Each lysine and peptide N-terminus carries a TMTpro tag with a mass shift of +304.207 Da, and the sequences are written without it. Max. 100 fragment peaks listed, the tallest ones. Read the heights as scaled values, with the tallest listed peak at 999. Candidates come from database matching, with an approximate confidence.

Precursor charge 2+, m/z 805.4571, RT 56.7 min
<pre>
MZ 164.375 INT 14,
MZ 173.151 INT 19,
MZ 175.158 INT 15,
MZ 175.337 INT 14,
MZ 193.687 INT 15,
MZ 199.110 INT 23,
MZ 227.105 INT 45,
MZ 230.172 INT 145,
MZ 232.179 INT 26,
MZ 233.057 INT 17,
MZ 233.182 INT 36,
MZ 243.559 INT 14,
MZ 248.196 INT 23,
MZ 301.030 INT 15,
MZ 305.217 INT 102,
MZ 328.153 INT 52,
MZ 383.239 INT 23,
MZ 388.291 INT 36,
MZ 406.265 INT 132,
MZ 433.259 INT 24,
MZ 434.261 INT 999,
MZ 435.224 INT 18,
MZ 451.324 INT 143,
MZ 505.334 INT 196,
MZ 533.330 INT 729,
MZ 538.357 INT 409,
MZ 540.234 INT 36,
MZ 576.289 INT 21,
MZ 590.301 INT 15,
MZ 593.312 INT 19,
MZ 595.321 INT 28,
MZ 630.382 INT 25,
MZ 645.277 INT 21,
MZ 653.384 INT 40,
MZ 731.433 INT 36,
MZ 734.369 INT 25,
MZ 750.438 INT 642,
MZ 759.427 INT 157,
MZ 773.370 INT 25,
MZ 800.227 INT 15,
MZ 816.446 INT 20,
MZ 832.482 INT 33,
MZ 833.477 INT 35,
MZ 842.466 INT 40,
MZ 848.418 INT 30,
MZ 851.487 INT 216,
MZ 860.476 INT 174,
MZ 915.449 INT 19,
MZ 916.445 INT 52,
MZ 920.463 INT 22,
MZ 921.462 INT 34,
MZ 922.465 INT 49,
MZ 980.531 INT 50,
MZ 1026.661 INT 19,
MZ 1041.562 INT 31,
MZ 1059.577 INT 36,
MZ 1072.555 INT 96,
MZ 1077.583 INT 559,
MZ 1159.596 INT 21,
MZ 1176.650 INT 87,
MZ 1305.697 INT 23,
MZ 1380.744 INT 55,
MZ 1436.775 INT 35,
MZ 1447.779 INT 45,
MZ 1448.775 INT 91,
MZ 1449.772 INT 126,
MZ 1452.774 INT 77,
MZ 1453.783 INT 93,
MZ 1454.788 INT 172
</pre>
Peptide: EVPETPDSK (very high, 99%)
Modifications: only the fixed ones | Chemical formula: C58[13C]14H118N12[15N]4O24 | Theoretical neutral mass: 1608.8856 Da | Precursor mass error: +8.7 ppm | Taxon: Mus musculus | Measured neutral mass: 1608.900 Da | Residues whose order the peaks leave open: none
Assigned peaks: 199.110 [internal TP]; 227.105 [internal PE]; 305.217 [intact tag]; 328.153 [internal PET]; 406.265 [a1]; 434.261 [b1]; 451.324 [y1]; 505.334 [a2]; 533.330 [b2]; 538.357 [y2]; 540.234 [internal PETPD]; 630.382 [b3]; 653.384 [y3]; 731.433 [a4]; 750.438 [y4]; 759.427 [b4]; 832.482 [a5]; 833.477 [y5-H2O]; 842.466 [b5-H2O]; 851.487 [y5]; 860.476 [b5]; 980.531 [y6]; 1059.577 [y7-H2O]; 1072.555 [b7]; 1077.583 [y7]; 1159.596 [b8]; 1176.650 [y8]

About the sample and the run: The sample material stems from Mus musculus. Recorded for this sample: run type: fraction series; material: cerebellum; fraction: 42. Cleavage enzyme: trypsin. Precursors were fragmented using HCD; instrument: Orbitrap Exploris 480.